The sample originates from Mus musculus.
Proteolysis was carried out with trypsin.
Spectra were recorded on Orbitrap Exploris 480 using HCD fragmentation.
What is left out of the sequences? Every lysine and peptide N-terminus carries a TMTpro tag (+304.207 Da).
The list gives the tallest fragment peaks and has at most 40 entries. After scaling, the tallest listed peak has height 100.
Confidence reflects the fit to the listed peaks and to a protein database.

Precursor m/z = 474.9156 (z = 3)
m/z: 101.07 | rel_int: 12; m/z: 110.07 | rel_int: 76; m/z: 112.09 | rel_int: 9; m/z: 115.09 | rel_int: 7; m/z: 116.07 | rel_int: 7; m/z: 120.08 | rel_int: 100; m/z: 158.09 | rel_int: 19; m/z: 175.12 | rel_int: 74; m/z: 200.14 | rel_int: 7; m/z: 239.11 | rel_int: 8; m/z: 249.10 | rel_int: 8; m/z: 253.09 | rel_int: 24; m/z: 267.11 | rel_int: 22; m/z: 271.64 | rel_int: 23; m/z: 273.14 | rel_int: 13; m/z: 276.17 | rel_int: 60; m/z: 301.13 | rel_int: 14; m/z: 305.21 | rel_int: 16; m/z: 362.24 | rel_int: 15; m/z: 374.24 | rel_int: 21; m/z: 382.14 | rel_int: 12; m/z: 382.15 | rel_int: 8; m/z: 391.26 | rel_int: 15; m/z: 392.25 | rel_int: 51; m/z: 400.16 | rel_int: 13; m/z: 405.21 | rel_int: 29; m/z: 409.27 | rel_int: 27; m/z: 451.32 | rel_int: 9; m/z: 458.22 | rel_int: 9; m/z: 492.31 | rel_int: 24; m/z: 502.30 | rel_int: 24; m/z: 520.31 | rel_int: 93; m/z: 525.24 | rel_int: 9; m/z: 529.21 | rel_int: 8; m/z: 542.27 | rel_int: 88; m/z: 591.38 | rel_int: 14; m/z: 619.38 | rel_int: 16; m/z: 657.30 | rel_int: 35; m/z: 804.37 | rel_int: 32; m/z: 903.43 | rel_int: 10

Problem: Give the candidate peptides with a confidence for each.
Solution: SQVFDHETR
Conf.: confident
Competing matches: -

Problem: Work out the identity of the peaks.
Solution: 120.08 (immonium F) | 520.31 (b2) | 542.27 (y4) | 110.07 (immonium H) | 175.12 (y1) | 276.17 (y2) | 392.25 (b1) | 657.30 (y5) | 804.37 (y6) | 405.21 (y3) | 502.30 (b2-H2O) | 492.31 (a2) | 253.09 (int DH) | 271.64 (y4 2+) | 267.11 (int HE) | 158.09 (y1-NH3) | 619.38 (b3) | 305.21 (whole tag) | 591.38 (a3) | 400.16 (int FDH) | 382.14 (int DHE) | 101.07 (immonium Q) | 903.43 (y7) | 525.24 (y4-NH3) | 112.09 (immonium R-NH3) | 529.21 (int FDHE) | 239.11 (int HE-CO) | 249.10 (int HE-H2O)

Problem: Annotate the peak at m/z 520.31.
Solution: m/z 520.31 is b2: the first 2 residues (SQ), charge 1+.

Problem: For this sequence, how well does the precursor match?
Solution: m/z (calc) = 474.9147; error = +1.8 ppm.

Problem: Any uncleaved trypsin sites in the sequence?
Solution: No.